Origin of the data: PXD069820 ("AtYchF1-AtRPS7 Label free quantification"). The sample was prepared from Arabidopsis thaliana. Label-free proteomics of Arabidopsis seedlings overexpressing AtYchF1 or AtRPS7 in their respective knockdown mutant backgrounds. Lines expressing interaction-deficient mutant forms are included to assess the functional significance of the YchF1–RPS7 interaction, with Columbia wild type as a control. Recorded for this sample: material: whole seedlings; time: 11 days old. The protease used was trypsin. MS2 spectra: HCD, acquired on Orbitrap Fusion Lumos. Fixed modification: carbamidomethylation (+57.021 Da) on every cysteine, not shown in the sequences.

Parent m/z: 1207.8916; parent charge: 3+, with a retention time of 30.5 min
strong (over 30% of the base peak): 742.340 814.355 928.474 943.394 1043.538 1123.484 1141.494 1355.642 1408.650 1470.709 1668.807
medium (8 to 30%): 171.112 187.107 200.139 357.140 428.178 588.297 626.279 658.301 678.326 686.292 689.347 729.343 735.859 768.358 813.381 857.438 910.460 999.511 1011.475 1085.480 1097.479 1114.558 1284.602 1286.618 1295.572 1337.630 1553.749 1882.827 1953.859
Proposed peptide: AYGAEGHQEPTPGLGGGSTDAPTPSGDAPAATTTDAKAP
Reliability: 90%
Monoisotopic mass: 3620.6503 Da
Matched intensity: 73%
Bonds covered: 13 of 38
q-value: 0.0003
Precursor neutral mass: 3620.653 Da
Stretches of unproven order: A1-H7, P10-T11, P12-G13, G15-D20, P22-T23, P24-S25, G26-D27, P29-K37, A38-P39
Matched peaks: 187.11 [y2]; 1043.54 [y11]; 1114.56 [y12]; 1286.62 [y14]; 1470.71 [y16]; 735.86 [y16^2]; 1668.81 [y18]; 686.29 [b7]; 814.36 [b8]; 943.39 [b9]; 1141.49 [b11]; 1295.57 [b13]; 1408.65 [b14]; 1882.83 [b20]; 1953.86 [b21]; 857.44 [y9-18]; 928.47 [y10-18]; 1355.64 [y15-18]; 678.33 [y15-18^2]; 1553.75 [y17-18]; 1123.48 [b11-18]; 171.11 [int GL]; 200.14 [int AK]; 357.14 [int PSGD]; 428.18 [int PSGDA]